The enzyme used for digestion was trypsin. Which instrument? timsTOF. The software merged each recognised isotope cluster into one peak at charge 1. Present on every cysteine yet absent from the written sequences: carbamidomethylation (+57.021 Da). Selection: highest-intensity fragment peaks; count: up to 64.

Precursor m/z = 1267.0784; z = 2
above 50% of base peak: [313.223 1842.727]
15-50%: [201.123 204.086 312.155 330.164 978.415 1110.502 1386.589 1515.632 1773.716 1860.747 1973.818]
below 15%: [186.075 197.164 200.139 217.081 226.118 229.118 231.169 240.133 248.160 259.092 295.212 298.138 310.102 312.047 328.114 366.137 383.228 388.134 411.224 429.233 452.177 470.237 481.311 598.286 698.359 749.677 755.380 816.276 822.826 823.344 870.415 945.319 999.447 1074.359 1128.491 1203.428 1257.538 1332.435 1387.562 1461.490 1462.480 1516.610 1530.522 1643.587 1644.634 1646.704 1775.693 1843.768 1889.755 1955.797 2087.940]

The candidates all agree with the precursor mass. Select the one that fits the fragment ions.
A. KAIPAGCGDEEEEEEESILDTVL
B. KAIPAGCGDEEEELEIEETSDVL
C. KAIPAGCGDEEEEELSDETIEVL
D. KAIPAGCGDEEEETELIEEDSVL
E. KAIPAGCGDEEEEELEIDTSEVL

A, sequence KAIPAGCGDEEEEEEESILDTVL.

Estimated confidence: firm, 99%
Explained peaks:
mz,ion
200.139,b2
201.123,internal SI
217.081,internal ES
226.118,internal PAG
229.118,internal LD
231.169,y2
259.092,internal EE
295.212,b3-H2O
312.155,internal ESI-H2O
313.223,b3
330.164,internal ESI
388.134,internal EEE
429.233,y4-H2O
481.311,b5
698.359,b7
755.380,b8
822.826,b15++
870.415,b9
978.415,b18-H2O++
999.447,b10
1110.502,b11-H2O
1128.491,b11
1257.538,b12
1386.589,b13
1515.632,b14
1773.716,b16
1842.727,b17-H2O
1860.747,b17
1955.797,b18-H2O
1973.818,b18